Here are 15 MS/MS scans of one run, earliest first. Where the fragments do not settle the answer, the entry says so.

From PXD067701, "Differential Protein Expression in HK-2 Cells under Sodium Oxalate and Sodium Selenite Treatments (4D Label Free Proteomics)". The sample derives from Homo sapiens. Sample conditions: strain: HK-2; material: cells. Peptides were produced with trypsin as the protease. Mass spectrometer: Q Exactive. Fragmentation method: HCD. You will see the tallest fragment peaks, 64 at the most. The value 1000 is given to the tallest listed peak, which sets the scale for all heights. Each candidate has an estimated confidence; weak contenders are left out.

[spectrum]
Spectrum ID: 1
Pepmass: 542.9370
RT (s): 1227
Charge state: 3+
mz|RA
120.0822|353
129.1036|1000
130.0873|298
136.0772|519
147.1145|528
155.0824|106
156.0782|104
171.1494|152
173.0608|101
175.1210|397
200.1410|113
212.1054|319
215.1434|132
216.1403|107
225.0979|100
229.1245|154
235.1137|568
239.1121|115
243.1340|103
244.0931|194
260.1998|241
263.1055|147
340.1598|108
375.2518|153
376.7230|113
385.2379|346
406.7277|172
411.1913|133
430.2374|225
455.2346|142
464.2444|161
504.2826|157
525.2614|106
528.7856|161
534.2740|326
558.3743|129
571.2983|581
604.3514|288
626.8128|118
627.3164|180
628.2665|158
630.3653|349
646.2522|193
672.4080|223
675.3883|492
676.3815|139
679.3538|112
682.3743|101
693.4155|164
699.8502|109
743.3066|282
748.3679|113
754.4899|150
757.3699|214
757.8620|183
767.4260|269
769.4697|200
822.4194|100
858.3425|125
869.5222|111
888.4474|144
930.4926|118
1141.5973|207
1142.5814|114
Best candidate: DPHTYEDPNQAVLK - 85%
Share of listed intensity explained: 29%; Protein: Ephrin type-A receptor 2 (EPHA2, P29317); Order not fixed by the main ion series: D1-E6, Q10-V12
Peak identities: {"147.1145": "y1", "260.1998": "y2", "558.3743": "y5", "672.4080": "y6", "769.4697": "y7", "385.2379": "y7++", "743.3066": "b6", "858.3425": "b7", "129.1036": "y1-H2O", "130.0873": "y1-NH3", "376.7230": "y7-NH3++", "136.0772": "imm. Y"}

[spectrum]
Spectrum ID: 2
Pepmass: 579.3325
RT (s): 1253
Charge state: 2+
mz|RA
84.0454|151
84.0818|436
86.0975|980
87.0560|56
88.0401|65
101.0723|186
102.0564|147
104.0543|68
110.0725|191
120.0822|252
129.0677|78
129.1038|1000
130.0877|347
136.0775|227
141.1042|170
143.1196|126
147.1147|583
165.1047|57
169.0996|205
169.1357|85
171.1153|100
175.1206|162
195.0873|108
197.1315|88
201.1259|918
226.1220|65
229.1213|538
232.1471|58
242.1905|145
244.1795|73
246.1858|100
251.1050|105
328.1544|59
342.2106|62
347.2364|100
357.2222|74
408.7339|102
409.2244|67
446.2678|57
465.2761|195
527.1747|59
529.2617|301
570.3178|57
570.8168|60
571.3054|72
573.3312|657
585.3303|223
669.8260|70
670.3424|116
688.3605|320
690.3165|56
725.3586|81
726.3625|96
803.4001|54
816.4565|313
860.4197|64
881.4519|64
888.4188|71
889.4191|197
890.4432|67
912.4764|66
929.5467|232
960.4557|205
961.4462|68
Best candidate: DILKDPETVK - 99%
Share of listed intensity explained: 66%; Protein: Exportin-1 (XPO1, O14980); Order not fixed by the main ion series: D1-I2, P6-E7
Peak identities: {"147.1147": "y1", "246.1858": "y2", "347.2364": "y3", "573.3312": "y5", "688.3605": "y6", "816.4565": "y7", "408.7339": "y7++", "929.5467": "y8", "465.2761": "y8++", "229.1213": "b2", "342.2106": "b3", "585.3303": "b5", "912.4764": "b8", "129.1038": "y1-H2O", "130.0877": "y1-NH3", "670.3424": "y6-H2O", "88.0401": "a1", "201.1259": "a2", "570.3178": "precursor-H2O++", "570.8168": "precursor-NH3++", "242.1905": "LK internal", "328.1544": "PET internal", "84.0454": "imm. E-H2O", "84.0818": "imm. K-NH3", "86.0975": "imm. L/I", "102.0564": "imm. E"}

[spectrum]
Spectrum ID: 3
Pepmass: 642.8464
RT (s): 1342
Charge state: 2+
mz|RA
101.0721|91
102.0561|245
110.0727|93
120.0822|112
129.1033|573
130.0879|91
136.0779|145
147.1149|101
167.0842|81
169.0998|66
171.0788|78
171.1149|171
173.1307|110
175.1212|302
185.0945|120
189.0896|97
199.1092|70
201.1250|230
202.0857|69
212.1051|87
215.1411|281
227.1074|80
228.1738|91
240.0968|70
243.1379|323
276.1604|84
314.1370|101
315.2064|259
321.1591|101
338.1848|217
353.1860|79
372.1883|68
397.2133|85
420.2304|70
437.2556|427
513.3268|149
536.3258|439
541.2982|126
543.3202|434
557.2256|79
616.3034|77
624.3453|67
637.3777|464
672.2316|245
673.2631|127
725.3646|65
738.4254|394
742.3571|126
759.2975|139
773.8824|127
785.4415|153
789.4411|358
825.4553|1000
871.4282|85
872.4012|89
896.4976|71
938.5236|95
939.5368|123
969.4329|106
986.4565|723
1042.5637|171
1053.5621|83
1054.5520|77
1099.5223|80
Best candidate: IEEQLEPAVEK - 80%
Peak identities: {"147.1149": "y1", "276.1604": "y2", "543.3202": "y5", "785.4415": "y7", "1042.5637": "y9", "243.1379": "b2", "372.1883": "b3", "742.3571": "b6", "129.1033": "y1-H2O", "130.0879": "y1-NH3", "896.4976": "y8-NH3", "215.1411": "a2", "101.0721": "imm. Q", "102.0561": "imm. E"}

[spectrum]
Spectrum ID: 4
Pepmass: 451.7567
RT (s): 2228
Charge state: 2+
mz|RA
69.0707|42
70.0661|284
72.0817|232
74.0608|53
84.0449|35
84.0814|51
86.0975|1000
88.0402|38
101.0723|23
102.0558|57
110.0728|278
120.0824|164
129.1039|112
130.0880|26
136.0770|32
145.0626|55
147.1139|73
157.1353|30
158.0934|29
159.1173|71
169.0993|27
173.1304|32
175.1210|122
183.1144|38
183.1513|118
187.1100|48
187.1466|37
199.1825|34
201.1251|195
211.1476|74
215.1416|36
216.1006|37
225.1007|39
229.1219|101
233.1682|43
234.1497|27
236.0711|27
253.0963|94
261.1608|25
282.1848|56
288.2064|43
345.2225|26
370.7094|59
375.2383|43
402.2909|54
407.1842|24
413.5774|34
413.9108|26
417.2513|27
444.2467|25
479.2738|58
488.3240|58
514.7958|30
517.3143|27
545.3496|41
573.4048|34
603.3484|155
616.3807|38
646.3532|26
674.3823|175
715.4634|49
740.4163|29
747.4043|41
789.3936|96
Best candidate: DIEGLTVR - 80%
Peak identities: {"175.1210": "y1", "375.2383": "y3", "488.3240": "y4", "545.3496": "y5", "674.3823": "y6", "229.1219": "b2", "158.0934": "y1-NH3", "88.0402": "a1", "201.1251": "a2", "72.0817": "imm. V", "74.0608": "imm. T", "84.0449": "imm. E-H2O", "86.0975": "imm. L/I", "102.0558": "imm. E"}

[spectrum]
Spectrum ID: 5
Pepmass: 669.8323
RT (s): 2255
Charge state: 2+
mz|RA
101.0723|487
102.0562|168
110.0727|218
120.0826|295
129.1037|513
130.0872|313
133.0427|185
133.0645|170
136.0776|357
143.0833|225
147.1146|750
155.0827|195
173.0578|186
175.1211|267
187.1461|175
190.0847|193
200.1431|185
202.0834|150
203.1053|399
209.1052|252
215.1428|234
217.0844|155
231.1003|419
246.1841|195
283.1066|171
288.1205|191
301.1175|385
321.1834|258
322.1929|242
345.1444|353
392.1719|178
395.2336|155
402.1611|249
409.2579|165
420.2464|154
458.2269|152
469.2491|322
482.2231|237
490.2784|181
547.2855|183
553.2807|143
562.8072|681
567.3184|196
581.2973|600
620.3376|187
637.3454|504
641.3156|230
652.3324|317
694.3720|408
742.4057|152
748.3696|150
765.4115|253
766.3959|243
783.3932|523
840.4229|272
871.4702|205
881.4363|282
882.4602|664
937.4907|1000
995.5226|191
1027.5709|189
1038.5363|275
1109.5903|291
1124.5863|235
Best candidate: DGQTPC(cam)LFVSSK - 99%
Share of listed intensity explained: 33%; Protein: Mitochondrial Rho GTPase 2 (RHOT2, Q8IXI1); Order not fixed by the main ion series: D1-G2, C6-L7
Peak identities: {"147.1146": "y1", "321.1834": "y3", "420.2464": "y4", "567.3184": "y5", "840.4229": "y7", "937.4907": "y8", "469.2491": "y8++", "1038.5363": "y9", "173.0578": "b2", "301.1175": "b3", "402.1611": "b4", "129.1037": "y1-H2O", "130.0872": "y1-NH3", "283.1066": "b3-H2O", "101.0723": "imm. Q", "120.0826": "imm. F", "133.0427": "imm. C(cam)"}

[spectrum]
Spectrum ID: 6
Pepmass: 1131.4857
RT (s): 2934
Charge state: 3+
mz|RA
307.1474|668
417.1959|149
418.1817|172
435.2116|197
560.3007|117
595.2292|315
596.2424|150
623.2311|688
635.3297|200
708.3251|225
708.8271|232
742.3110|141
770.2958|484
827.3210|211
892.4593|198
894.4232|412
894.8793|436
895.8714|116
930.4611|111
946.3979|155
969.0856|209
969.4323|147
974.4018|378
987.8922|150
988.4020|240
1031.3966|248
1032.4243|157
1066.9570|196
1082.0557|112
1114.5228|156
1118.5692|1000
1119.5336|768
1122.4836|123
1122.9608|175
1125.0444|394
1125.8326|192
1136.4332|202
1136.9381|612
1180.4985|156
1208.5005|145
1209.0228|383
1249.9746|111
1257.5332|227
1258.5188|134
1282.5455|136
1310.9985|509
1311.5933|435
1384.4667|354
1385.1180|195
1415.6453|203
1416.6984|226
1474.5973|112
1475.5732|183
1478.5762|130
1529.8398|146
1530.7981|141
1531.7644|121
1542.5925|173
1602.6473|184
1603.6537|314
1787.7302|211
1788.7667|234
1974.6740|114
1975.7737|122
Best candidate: ATAPEVKEEEGEKEEEEGQEEEEEEDEGAK - 35%
Peak identities: {"1478.5762": "y13"}

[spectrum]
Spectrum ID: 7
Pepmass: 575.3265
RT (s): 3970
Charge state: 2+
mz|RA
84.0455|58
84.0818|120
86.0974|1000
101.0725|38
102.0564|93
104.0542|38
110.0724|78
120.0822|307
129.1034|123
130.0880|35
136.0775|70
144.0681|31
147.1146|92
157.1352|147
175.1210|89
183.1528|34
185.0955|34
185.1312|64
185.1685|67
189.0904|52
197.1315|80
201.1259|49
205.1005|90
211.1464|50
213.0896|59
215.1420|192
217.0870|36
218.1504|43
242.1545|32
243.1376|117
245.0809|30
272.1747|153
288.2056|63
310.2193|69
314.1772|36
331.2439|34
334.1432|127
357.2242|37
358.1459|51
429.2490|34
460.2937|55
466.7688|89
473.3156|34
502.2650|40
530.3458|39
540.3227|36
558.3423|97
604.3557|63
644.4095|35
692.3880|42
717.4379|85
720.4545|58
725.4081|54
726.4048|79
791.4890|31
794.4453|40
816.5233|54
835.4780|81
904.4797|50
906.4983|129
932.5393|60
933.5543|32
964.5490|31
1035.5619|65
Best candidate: FGEVLMVQVK - 85%
Share of listed intensity explained: 46%; Protein: TAR DNA-binding protein 43 (TARDBP, Q13148); Order not fixed by the main ion series: F1-G2, V7-Q8
Peak identities: {"147.1146": "y1", "473.3156": "y4", "604.3557": "y5", "717.4379": "y6", "816.5233": "y7", "205.1005": "b2", "334.1432": "b3", "904.4797": "b8", "129.1034": "y1-H2O", "130.0880": "y1-NH3", "357.2242": "y3-NH3", "84.0455": "imm. E-H2O", "84.0818": "imm. K-NH3", "86.0974": "imm. L/I", "101.0725": "imm. Q", "102.0564": "imm. E", "104.0542": "imm. M", "120.0822": "imm. F"}

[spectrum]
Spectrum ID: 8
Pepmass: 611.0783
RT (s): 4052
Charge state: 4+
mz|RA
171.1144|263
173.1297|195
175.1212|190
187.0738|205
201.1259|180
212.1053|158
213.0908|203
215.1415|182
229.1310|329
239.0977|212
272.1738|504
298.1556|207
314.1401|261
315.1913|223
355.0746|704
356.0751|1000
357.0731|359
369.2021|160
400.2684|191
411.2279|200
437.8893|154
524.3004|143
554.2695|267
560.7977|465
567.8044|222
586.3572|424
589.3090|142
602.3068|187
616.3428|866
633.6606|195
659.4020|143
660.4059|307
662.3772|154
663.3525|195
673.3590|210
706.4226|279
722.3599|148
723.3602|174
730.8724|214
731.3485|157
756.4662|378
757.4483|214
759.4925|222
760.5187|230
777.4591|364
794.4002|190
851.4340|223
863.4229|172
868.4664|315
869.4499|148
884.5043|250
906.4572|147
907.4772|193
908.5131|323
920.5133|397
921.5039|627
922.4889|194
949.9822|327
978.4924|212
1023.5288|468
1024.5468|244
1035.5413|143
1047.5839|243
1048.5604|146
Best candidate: GK(carb)WKPPMIDNPSYQGIWKPR - 75%; else (carb)-GKWKPPMIDNPSYQGIWKPR - 10%
These differ only in where the modification sits.
Protein: Calnexin (CANX, P27824)
Peak identities, taking the likeliest candidate: {"175.1212": "y1", "272.1738": "y2", "400.2684": "y3", "586.3572": "y4", "756.4662": "y6", "884.5043": "y7", "1047.5839": "y8", "524.3004": "y8++", "567.8044": "y9++", "616.3428": "y10++", "411.2279": "y10+++", "673.3590": "y11++", "730.8724": "y12++", "949.9822": "y16++", "633.6606": "y16+++", "229.1310": "b2", "369.2021": "b6++", "868.4664": "b7", "722.3599": "y12-NH3++", "212.1053": "b2-NH3", "851.4340": "b7-NH3", "863.4229": "b15-NH3++", "554.2695": "PPMID internal"}

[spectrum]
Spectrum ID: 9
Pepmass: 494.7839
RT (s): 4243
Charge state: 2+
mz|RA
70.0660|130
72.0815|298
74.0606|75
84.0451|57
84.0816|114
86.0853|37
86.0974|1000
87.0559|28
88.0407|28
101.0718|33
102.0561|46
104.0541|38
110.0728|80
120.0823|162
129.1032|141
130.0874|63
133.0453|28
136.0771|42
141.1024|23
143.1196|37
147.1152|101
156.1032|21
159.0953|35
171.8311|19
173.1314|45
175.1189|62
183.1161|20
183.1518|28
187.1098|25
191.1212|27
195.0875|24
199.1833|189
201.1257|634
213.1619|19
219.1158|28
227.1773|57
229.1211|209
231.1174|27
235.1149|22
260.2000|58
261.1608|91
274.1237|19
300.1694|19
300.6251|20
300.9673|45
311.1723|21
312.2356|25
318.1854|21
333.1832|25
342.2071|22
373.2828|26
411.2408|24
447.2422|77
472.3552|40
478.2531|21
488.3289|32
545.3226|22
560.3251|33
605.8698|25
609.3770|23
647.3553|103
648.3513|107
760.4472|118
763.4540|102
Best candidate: DIISIWNK - 90%; else LLDTVWNK - 10%
More than one peptide fits the precursor and some of the fragments.
Share of listed intensity explained: 59%; Protein: Eukaryotic translation initiation factor 4E type 2 (EIF4E2, O60573); Order not fixed by the main ion series: D1-I2
Peak identities, taking the likeliest candidate: {"147.1152": "y1", "261.1608": "y2", "447.2422": "y3", "560.3251": "y4", "647.3553": "y5", "760.4472": "y6", "229.1211": "b2", "342.2071": "b3", "129.1032": "y1-H2O", "130.0874": "y1-NH3", "88.0407": "a1", "201.1257": "a2", "199.1833": "II-CO internal", "227.1773": "II internal", "84.0816": "imm. K-NH3", "86.0974": "imm. L/I", "87.0559": "imm. N", "159.0953": "imm. W"}

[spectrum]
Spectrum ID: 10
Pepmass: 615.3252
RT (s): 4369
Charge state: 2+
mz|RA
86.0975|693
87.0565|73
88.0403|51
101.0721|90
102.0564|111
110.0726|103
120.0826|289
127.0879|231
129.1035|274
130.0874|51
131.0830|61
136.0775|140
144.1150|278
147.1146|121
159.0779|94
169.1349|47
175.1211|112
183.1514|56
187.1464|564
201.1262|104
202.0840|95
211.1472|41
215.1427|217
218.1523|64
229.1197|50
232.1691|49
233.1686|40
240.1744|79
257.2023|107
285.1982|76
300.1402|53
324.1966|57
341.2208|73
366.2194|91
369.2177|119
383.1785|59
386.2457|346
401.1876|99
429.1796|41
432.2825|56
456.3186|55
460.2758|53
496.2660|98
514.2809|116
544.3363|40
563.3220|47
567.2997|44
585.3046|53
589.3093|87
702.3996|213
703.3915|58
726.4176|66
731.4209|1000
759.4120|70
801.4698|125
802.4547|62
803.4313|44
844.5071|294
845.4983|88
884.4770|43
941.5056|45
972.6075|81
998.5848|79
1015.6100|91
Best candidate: DANQVLEWVR - 80%
Peak identities: {"175.1211": "y1", "460.2758": "y3", "589.3093": "y4", "702.3996": "y5", "801.4698": "y6", "429.1796": "b4", "88.0403": "a1", "159.0779": "a2", "86.0975": "imm. L/I", "87.0565": "imm. N", "101.0721": "imm. Q", "102.0564": "imm. E"}

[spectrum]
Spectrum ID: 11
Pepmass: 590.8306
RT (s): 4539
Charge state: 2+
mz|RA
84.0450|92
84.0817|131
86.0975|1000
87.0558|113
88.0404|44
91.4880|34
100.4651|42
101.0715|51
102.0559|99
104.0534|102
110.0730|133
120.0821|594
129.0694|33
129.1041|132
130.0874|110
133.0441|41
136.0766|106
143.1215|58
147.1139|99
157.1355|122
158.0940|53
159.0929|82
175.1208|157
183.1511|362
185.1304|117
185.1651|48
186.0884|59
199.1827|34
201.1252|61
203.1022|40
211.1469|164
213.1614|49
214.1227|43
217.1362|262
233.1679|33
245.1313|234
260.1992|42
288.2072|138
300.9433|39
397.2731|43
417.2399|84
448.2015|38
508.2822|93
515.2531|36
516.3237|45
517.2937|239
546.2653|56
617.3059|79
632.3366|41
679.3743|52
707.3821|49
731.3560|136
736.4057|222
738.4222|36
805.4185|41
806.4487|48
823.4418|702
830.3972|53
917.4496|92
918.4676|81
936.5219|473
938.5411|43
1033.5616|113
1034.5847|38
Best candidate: FPLSGYVELR - 99%
Share of listed intensity explained: 66%; Protein: NADH dehydrogenase [ubiquinone] iron-sulfur protein 3, mitochondrial (NDUFS3, O75489); Order not fixed by the main ion series: V7-E8
Peak identities: {"175.1208": "y1", "288.2072": "y2", "516.3237": "y4", "679.3743": "y5", "736.4057": "y6", "823.4418": "y7", "936.5219": "y8", "1033.5616": "y9", "517.2937": "y9++", "245.1313": "b2", "158.0940": "y1-NH3", "805.4185": "y7-H2O", "508.2822": "y9-H2O++", "217.1362": "a2", "183.1511": "PL-CO internal", "201.1252": "LS internal", "211.1469": "PL internal", "84.0450": "imm. E-H2O", "86.0975": "imm. L/I", "102.0559": "imm. E", "120.0821": "imm. F", "136.0766": "imm. Y"}

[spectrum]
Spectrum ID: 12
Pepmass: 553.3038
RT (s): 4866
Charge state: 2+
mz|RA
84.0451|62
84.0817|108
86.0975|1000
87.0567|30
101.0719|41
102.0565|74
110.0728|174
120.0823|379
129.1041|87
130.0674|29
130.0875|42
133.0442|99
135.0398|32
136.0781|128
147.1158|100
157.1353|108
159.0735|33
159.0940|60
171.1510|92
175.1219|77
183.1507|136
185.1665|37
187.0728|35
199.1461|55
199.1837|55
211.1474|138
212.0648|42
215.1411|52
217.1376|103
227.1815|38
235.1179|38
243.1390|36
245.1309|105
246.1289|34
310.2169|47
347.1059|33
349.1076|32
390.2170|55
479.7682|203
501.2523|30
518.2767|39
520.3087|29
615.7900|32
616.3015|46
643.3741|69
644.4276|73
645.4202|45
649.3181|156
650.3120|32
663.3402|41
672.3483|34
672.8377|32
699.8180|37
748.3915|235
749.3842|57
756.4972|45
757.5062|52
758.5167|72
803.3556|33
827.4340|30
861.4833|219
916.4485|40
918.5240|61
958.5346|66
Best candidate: FPLVMQGWK - 99%
Share of listed intensity explained: 57%; Protein: Aldehyde dehydrogenase X, mitochondrial (ALDH1B1, P30837); Order not fixed by the main ion series: G7-W8
Peak identities: {"147.1158": "y1", "390.2170": "y3", "518.2767": "y4", "649.3181": "y5", "748.3915": "y6", "958.5346": "y8", "479.7682": "y8++", "245.1309": "b2", "129.1041": "y1-H2O", "130.0875": "y1-NH3", "501.2523": "y4-NH3", "217.1376": "a2", "183.1507": "PL-CO internal", "211.1474": "PL internal", "310.2169": "PLV internal", "84.0451": "imm. Q-NH3", "84.0817": "imm. K-NH3", "86.0975": "imm. L/I", "101.0719": "imm. Q", "120.0823": "imm. F", "159.0940": "imm. W"}

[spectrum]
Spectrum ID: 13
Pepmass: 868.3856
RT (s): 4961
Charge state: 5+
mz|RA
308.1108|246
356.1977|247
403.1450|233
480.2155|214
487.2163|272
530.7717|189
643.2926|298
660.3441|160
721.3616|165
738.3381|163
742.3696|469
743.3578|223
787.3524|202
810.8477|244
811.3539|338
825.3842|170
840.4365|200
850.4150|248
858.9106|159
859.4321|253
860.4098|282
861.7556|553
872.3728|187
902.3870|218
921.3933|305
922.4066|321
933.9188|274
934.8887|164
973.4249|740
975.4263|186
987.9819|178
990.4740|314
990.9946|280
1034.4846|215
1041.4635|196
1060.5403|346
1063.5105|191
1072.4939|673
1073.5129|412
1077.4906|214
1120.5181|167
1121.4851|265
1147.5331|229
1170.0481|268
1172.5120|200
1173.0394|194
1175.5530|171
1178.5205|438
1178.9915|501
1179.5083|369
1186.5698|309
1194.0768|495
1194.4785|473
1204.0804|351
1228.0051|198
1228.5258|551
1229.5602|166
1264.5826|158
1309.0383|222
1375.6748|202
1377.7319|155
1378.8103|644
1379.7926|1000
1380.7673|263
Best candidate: DQHVYVC(cam)AVC(cam)QNVFC(cam)VDC(cam)DVFVHDSLHC(cam)C(cam)PGC(cam)IHK at M+3 - 90%
Share of listed intensity explained: 24%; Order not fixed by the main ion series: D1-V4, V6-C7, C10-V13, C15-V20, F21-V22, H23-K35
Peak identities: {"810.8477": "y13++", "933.9188": "y15++", "872.3728": "y21+++", "921.3933": "y22+++", "1121.4851": "y27+++", "480.2155": "b4", "643.2926": "b5", "902.3870": "b7", "973.4249": "b8", "487.2163": "b8++", "1072.4939": "b9", "787.3524": "b13++", "403.1450": "C(cam)QN internal", "811.3539": "y13++ 13C"}

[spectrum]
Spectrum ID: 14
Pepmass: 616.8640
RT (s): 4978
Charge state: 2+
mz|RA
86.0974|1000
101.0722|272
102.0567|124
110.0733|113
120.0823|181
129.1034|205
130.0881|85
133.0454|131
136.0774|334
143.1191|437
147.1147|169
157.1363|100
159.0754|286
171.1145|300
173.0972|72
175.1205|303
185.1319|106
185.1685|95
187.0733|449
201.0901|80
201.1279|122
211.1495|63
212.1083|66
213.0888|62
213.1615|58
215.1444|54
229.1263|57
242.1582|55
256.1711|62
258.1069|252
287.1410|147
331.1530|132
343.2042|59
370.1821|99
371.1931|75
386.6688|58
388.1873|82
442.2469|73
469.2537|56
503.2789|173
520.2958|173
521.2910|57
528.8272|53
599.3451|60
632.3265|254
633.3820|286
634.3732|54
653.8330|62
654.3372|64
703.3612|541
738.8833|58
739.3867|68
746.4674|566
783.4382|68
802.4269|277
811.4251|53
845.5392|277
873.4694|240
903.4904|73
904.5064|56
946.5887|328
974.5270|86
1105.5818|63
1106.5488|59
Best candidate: TGQTVLLTLMR - 99%
Share of listed intensity explained: 36%; Protein: Multiple PDZ domain protein (MPDZ, O75970); Order not fixed by the main ion series: T1-G2, T8-M10
Peak identities: {"175.1205": "y1", "520.2958": "y4", "633.3820": "y5", "746.4674": "y6", "845.5392": "y7", "946.5887": "y8", "159.0754": "b2", "287.1410": "b3", "388.1873": "b4", "528.8272": "y9-H2O++", "86.0974": "imm. L/I", "101.0722": "imm. Q"}

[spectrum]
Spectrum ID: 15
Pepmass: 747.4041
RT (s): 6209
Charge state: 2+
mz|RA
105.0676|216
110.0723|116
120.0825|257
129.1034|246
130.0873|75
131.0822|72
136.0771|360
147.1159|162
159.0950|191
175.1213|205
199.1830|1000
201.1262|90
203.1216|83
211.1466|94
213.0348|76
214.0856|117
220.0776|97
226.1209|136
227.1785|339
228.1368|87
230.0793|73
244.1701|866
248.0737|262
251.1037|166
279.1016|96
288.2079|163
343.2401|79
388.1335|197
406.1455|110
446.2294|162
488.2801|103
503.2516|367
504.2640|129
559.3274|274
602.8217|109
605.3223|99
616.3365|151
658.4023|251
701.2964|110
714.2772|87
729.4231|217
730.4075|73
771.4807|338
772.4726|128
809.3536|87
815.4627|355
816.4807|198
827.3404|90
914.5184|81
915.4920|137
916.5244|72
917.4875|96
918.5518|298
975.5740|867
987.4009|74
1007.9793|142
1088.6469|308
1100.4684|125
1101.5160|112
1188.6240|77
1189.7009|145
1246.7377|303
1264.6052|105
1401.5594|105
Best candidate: SC(cam)GTLGFLVAAEIR - 99%
Share of listed intensity explained: 34%; Protein: Delta(24)-sterol reductase (DHCR24, Q15392); Order not fixed by the main ion series: S1-C2, A11-E12
Peak identities: {"175.1213": "y1", "288.2079": "y2", "488.2801": "y4", "559.3274": "y5", "658.4023": "y6", "771.4807": "y7", "918.5518": "y8", "975.5740": "y9", "1088.6469": "y10", "1189.7009": "y11", "1246.7377": "y12", "248.0737": "b2", "406.1455": "b4", "388.1335": "b4-H2O", "220.0776": "a2", "120.0825": "imm. F"}